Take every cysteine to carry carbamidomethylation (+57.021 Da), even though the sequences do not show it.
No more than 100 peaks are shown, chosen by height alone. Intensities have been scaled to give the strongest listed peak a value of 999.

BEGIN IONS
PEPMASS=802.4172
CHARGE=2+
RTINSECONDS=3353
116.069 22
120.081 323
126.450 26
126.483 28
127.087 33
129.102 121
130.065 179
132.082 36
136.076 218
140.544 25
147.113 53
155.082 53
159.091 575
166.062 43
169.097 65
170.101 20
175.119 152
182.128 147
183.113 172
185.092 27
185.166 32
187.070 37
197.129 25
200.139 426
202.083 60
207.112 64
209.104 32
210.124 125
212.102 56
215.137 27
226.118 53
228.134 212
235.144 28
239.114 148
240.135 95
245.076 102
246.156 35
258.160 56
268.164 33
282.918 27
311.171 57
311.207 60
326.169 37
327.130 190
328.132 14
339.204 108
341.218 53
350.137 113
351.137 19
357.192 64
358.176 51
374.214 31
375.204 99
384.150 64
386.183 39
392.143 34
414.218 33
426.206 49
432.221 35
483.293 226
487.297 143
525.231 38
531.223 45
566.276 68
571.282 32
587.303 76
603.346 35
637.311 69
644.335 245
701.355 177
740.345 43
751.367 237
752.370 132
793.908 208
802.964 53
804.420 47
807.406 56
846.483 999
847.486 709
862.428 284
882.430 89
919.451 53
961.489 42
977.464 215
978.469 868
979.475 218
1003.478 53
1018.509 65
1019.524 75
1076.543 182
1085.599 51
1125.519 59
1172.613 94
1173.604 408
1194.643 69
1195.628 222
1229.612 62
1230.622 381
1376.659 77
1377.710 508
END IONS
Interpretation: QVFGPGGDPYVLQAR
Confidence in the match: 0.99
Monoisotopic mass: 1602.8154 Da; Backbone bonds with an ion: 8 of 14; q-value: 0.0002; Source protein: Aldose 1-epimerase (SMACR_06243, A0A8S8ZRD0); Taxon: Sordaria macrospora; Neutral mass: 1602.820 Da; Residues whose order the peaks leave open: Q1-V2, P5-D8, P9-V11
Annotation:
120.081: imm(F)
136.076: imm(Y)
175.119: y1
200.139: a2
210.124: b2-H2O
212.102: int(GPG)
228.134: b2
246.156: y2
327.130: int(PGGD)
328.132: int(PGGD) isotope
341.218: int(VLQ)
357.192: b3-H2O
358.176: b3-NH3
374.214: y3
375.204: b3
414.218: b4-H2O
432.221: b4
487.297: y4
740.345: b8-H2O
793.908: precursor-NH3^2
846.483: y7
847.486: y7 isotope
1172.613: y11
1229.612: y12
1230.622: b12

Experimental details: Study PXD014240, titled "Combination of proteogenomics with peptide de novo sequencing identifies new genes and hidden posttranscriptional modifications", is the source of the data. The sample was obtained from Sordaria macrospora. For digestion, trypsin was used.